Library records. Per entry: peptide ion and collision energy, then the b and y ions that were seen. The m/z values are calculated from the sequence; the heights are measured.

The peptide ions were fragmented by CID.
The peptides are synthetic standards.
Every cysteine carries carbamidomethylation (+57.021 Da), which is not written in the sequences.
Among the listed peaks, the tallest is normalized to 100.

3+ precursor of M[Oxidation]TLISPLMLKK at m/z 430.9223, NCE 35
-----
(138.11 1%) y2++
(147.11 4%) y1
(194.65 1%) y3++
(249.09 27%) b2
(260.17 8%) y4++
(275.21 9%) y2
(362.17 15%) b3
(365.24 22%) y6++
(388.29 26%) y3
(408.75 84%) y7++
(465.30 100%) y8++
(475.26 9%) b4
(519.33 32%) y4
(521.84 71%) y9++
(562.29 5%) b5
(572.36 45%) y10++
(572.83 45%) b10++
(632.42 6%) y5
(659.34 6%) b6
(729.47 11%) y6
(772.43 4%) b7
(816.50 6%) y7
(903.47 1%) b8
(929.59 2%) y8
(1016.55 2%) b9
-----

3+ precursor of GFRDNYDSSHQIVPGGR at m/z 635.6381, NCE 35
-----
(181.10 1%) b3++
(193.61 1%) y4++
(205.10 1%) b2
(232.14 1%) y2
(238.62 2%) b4++
(243.15 6%) y5++
(289.16 2%) y3
(361.20 4%) b3
(363.72 2%) y7++
(377.17 2%) b6++
(386.21 50%) y4
(432.25 20%) y8++
(475.76 9%) y9++
(476.23 9%) b4
(478.20 4%) b8++
(485.28 40%) y5
(519.28 30%) y10++
(576.79 30%) y11++
(590.24 28%) b10++
(590.27 28%) b5
(598.37 100%) y6
(654.27 77%) b11++
(658.32 4%) y12++
(710.82 40%) b12++
(715.34 14%) y13++
(726.43 42%) y7
(753.33 7%) b6
(760.35 38%) b13++
(772.86 15%) y14++
(808.88 5%) b14++
(837.39 8%) b15++
(863.48 4%) y8
(865.90 7%) b16++
(868.36 44%) b7
(924.44 4%) y16++
(950.52 2%) y9
(955.39 8%) b8
(1037.55 1%) y10
(1042.42 21%) b9
(1179.48 5%) b10
(1307.54 1%) b11
-----

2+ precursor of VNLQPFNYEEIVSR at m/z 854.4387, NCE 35
-----
(262.15 1%) y2
(327.20 7%) b3
(361.22 3%) y3
(455.26 11%) b4
(474.30 2%) y4
(505.25 1%) y8++
(552.31 1%) b5
(603.35 2%) y5
(627.31 7%) y10++
(691.34 5%) y11++
(699.38 1%) b6
(732.39 4%) y6
(747.88 7%) y12++
(804.90 1%) y13++
(813.43 1%) b7
(895.45 5%) y7
(976.49 1%) b8
(1009.49 4%) y8
(1105.53 1%) b9
(1156.56 2%) y9
(1234.57 1%) b10
(1253.62 100%) y10
(1347.66 2%) b11
(1381.67 4%) y11
(1446.73 2%) b12
(1494.76 1%) y12
(1533.76 1%) b13
-----

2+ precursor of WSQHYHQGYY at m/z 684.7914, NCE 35
-----
(274.12 2%) b2
(334.15 1%) y5++
(345.14 7%) y2
(402.17 3%) y3
(402.18 3%) b3
(415.68 1%) y6++
(420.18 2%) b6++
(484.21 9%) y7++
(484.21 9%) b7++
(512.72 20%) b8++
(530.22 13%) y4
(539.24 12%) b4
(548.24 4%) y8++
(591.75 9%) y9++
(594.25 100%) b9++
(667.28 33%) y5
(702.30 7%) b5
(830.35 14%) y6
(839.36 24%) b6
(967.41 25%) y7
(967.42 25%) b7
(1024.44 8%) b8
(1095.46 3%) y8
(1182.50 3%) y9
(1187.50 1%) b9
-----

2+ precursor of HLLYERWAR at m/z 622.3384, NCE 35
-----
(175.12 5%) y1
(246.16 7%) y2
(251.15 100%) b2
(294.67 7%) y4++
(359.19 2%) y5++
(364.23 22%) b3
(432.24 52%) y3
(440.72 5%) y6++
(497.27 47%) y7++
(499.76 10%) b7++
(527.30 18%) b4
(535.28 12%) b8++
(553.81 56%) y8++
(588.34 93%) y4
(656.34 61%) b5
(717.38 15%) y5
(812.44 24%) b6
(880.44 28%) y6
(993.53 45%) y7
(998.52 7%) b7
(1069.56 84%) b8
(1106.61 8%) y8
-----

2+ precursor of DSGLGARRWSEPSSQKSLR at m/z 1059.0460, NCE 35
-----
(375.24 1%) y3
(430.19 1%) b5
(500.26 1%) b9++
(501.23 1%) b6
(503.33 1%) y4
(608.30 1%) b11++
(631.39 1%) y5
(652.83 1%) y11++
(656.82 1%) b12++
(657.33 2%) b7
(700.34 3%) b13++
(718.42 1%) y6
(730.88 1%) y12++
(743.86 1%) b14++
(805.45 1%) y7
(807.88 1%) b15++
(808.93 1%) y13++
(813.43 2%) b8
(844.45 1%) y14++
(871.93 2%) b16++
(902.51 17%) y8
(915.45 3%) b17++
(929.51 1%) y16++
(958.02 5%) y17++
(971.99 20%) b18++
(999.51 1%) b9
(1001.53 100%) y18++
(1031.55 3%) y9
-----